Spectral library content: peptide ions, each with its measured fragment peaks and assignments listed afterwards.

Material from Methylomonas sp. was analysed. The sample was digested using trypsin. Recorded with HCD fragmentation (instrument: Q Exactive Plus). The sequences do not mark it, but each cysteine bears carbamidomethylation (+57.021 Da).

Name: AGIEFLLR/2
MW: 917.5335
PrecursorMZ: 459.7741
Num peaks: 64
101.071 6 a2
102.055 4 E immonium
110.072 10
112.087 2 R-NH3 immonium
115.087 2
116.071 3
120.081 28 F immonium
127.087 6
129.066 8 b2
129.102 6
130.087 4
136.076 3
143.118 28 internal GI-CO
147.113 4
156.113 4
158.092 8 y1-NH3
159.092 6
171.113 10 internal GI
175.119 50 y1
177.102 6
183.114 3
197.129 4
199.181 5 internal LL-CO
200.103 2
201.124 6
204.135 3
205.098 3
214.156 3 a3
215.139 11 internal IE-CO
227.176 3 internal LL
231.113 5
233.165 4 internal FL-CO
242.150 7 b3
243.133 9 internal IE
249.124 6 internal EF-CO
253.092 6
261.158 9 internal FL
271.176 15 y2-NH3
277.118 11 internal EF
284.172 2
288.203 16 y2
300.157 2 internal GIE
343.199 2
352.162 5
372.191 4 internal IEF-H2O
374.247 5 internal FLL
384.260 6 y3-NH3
390.202 9 internal IEF
401.287 19 y3
439.843 3
451.228 7
476.285 5
495.835 9
499.330 3
531.331 4 y4-NH3
548.356 73 y4
564.315 4
591.311 7
659.388 18 y5-H2O
677.398 100 y5
704.392 4
725.502 3
790.480 10 y6
847.504 19 y7
Chance of being right: 99%

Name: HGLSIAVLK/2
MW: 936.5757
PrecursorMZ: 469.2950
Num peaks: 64
110.072 58 H immonium
112.087 2
120.081 7
129.102 26 y1-H2O
130.087 22 y1-NH3
136.076 17
143.118 3
147.113 33 y1
148.076 23
158.093 4
159.077 3
167.093 6 a2
171.113 2
175.119 12
193.097 100
195.088 17 b2
201.124 4
215.114 4
232.140 6
235.108 5
242.186 2 y2-H2O
248.104 6
254.150 4 internal SIA-H2O
258.144 4 internal GLS
260.197 18 y2
263.103 5
264.134 7
272.160 5 internal SIA
290.164 7 b6^2+
291.097 6
308.124 10
308.173 6 b3
314.181 4
331.211 5
336.119 15
343.234 3
353.219 3
359.264 3 y3
369.176 3
371.229 4 internal GLSI
377.191 4 b4-H2O
395.203 4 b4
402.246 12
410.238 4
424.254 2
430.303 3 y4
442.267 3
489.278 36
508.289 10 b5
523.321 3
547.294 3
551.330 4 a6
561.316 7 b6-H2O
565.309 3
579.325 30 b6
584.353 3
602.362 40
630.417 2 y6
650.398 7 a7
660.383 6 b7-H2O
678.393 15 b7
717.389 28
729.385 4
800.521 8 y8
Chance of being right: 99%